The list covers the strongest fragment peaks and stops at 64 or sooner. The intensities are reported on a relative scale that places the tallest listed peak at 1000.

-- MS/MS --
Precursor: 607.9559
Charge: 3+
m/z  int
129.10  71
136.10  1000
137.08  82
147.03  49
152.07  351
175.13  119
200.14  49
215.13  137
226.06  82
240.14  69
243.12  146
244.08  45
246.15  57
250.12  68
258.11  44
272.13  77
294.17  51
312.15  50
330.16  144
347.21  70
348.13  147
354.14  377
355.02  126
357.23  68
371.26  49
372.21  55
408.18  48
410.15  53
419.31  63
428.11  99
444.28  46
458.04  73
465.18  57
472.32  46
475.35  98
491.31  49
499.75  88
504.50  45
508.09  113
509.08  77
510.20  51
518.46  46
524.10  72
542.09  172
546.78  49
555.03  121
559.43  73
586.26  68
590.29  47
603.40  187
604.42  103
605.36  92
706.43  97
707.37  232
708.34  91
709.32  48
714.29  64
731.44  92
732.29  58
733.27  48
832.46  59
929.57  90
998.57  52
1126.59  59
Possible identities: {"IEQNLQS[+79.9663]PTQQQTAR": "secure"}
Formula: C71H121N24O30P | Calculated monoisotopic mass: 1820.8418 Da | Precursor error: +2.2 ppm | Intensity explained: 29% | Precursor neutral mass: 1820.846 Da | Stretches of unproven order: I1-E2, N4-S7
Annotation:
y1: 175.13
a2: 215.13
b2: 243.12
y2: 246.15
y3-NH3: 330.16
y3: 347.21
b3-NH3: 354.14
b3-NH3+i: 355.02
b3: 371.26
y4: 475.35
y9-H3PO4^2: 499.75
y5: 603.40
y6: 731.44
y7: 832.46
y8: 929.57
y9-H3PO4: 998.57
y10-H3PO4: 1126.59

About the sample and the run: Sample: Mus musculus. The measurements were made on Orbitrap Fusion Lumos. Fragment masses are of low resolution, good to about 0.5 m/z.